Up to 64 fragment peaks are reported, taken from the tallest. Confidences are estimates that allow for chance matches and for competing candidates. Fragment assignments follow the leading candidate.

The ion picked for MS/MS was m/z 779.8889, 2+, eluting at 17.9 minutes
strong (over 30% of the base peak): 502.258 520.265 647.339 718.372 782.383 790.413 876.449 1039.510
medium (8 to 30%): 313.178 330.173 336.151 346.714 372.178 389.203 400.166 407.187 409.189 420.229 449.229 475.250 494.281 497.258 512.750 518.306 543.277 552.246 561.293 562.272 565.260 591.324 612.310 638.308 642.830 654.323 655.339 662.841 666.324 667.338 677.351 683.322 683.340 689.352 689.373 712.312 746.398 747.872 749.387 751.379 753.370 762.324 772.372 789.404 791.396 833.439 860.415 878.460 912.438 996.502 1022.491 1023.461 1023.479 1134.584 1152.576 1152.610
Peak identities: {"647.339": "y5", "718.372": "y6", "789.404": "y7", "876.449": "y8", "1039.510": "y9", "520.265": "y9 2+", "1152.610": "y10", "612.310": "y11 2+", "662.841": "y12 2+", "336.151": "b3", "407.187": "b4", "683.340": "b6", "912.438": "b9", "372.178": "y3-NH3", "543.277": "y4-NH3", "1022.491": "y9-NH3", "1134.584": "y10-H2O", "654.323": "y12-NH3 2+", "689.352": "y13-H2O 2+", "502.258": "b5-H2O", "1152.576": "b11-H2O", "655.339": "a6", "330.173": "ASK(carb) internal"}
First choice: YATALYSAASK(carb)QNK, probability 0.85
Modifications: carbamylation on K11 | Theoretical neutral mass: 1557.7787 Da | Precursor error: -9.9 ppm | Intensity explained: 46% | Backbone bonds with an ion: 8 of 13 | Observed mass: 1557.763 Da

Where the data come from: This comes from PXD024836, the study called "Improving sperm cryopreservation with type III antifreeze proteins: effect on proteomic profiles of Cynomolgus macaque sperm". The sample: organism: Macaca fascicularis; material: sperm. Proteins were subjected to digestion with trypsin. Measured on timsTOF Pro.